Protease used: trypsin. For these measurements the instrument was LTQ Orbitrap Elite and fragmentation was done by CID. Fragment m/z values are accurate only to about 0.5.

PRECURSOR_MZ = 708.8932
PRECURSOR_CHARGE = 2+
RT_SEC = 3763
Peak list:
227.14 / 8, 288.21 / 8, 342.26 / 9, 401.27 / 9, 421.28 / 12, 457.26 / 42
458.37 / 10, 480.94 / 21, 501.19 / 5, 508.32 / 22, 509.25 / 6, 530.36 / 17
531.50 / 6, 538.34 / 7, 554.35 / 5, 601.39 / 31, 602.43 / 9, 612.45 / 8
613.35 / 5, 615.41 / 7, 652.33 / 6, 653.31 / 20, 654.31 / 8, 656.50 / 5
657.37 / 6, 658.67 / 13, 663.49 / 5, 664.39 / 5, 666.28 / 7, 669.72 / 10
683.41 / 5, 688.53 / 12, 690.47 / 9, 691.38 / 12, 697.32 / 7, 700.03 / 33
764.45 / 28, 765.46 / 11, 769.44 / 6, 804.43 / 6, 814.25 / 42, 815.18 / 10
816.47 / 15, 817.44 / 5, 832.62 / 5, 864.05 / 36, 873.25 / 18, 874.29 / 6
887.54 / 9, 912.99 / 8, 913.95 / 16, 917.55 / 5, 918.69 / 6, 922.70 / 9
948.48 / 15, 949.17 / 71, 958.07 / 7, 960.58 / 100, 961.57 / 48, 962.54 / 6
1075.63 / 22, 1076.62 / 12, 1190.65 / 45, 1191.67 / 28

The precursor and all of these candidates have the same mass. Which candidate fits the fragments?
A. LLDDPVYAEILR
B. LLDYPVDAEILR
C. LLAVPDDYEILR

Chosen: A (LLDDPVYAEILR). The matched b and y ions number 18 for A, 15 for B and 7 for C.

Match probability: 0.99
Annotated peaks: 960.58 y8; 961.57 y8 iso1; 1190.65 y10; 457.26 b4; 700.03 prec-H2O^2; 601.39 y5; 764.45 y6; 1191.67 y10 iso1; 1075.63 y9; 480.94 y8^2; 653.31 b6; 530.36 y4; 816.47 b7; 1076.62 y9 iso1; 765.46 y6 iso1; 458.37 b4 iso1; 401.27 y3; 602.43 y5 iso1; 342.26 b3; 887.54 b8; 227.14 b2; 654.31 b6 iso1; 288.21 y2; 538.34 y9^2; 531.50 y4 iso1; 652.33 y11^2; 817.44 b7 iso1; 554.35 b5